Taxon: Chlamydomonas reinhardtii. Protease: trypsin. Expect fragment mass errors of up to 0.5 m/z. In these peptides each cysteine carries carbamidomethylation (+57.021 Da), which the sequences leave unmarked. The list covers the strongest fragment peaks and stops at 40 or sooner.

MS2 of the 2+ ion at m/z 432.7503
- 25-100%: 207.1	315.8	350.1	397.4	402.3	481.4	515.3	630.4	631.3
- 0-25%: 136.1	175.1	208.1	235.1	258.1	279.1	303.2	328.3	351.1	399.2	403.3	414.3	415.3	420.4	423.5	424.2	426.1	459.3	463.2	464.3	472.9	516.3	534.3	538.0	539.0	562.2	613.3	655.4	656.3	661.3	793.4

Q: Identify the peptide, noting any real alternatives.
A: AYDLVKR [0.99]

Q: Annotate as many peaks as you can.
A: 630.4 = y5, 397.4 = y6^2, 207.1 = a2, 315.8 = y5^2, 515.3 = y4, 402.3 = y3, 631.3 = y5 iso1, 350.1 = b3, 136.1 = immonium Y, 235.1 = b2, 303.2 = y2, 175.1 = y1, 423.5 = prec-H2O^2, 516.3 = y4 iso1, 463.2 = b4, 403.3 = y3 iso1, 562.2 = b5, 351.1 = b3 iso1, 613.3 = y5-NH3, 464.3 = b4 iso1, 258.1 = y4^2, 793.4 = y6

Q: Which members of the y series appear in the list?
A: y1, y2, y3, y4, y5 and y6.

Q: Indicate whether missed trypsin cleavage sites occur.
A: No cut occurred after K6, so the count is 1.